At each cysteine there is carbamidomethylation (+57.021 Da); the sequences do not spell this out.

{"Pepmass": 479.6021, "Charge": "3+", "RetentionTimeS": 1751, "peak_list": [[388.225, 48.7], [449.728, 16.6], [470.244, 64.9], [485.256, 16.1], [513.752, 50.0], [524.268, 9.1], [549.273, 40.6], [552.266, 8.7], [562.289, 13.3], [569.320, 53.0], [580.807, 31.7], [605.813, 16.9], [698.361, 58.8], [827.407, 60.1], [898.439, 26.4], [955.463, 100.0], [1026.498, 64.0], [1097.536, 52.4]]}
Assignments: 955.46 (y9), 470.24 (y4), 1026.50 (y10), 827.41 (y7), 698.36 (y6), 569.32 (y5), 1097.54 (y11), 513.75 (y10^2), 549.27 (y11^2), 898.44 (y8), 605.81 (y12^2), 449.73 (y8^2)
Candidates:
* ILIAAGAEEVGTHR (confident)
Chemical formula: C62H105N19O20; Cleavages seen: 9 of 13; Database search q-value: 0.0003; Measured neutral mass: 1435.784 Da

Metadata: The sample is from Arabidopsis thaliana. Sample conditions: strain: Col-0; time: 2.5 weeks growth; medium: soil, 16 hour photoperiod. The peptides come from proteins digested with trypsin. MS instrument: Q Exactive.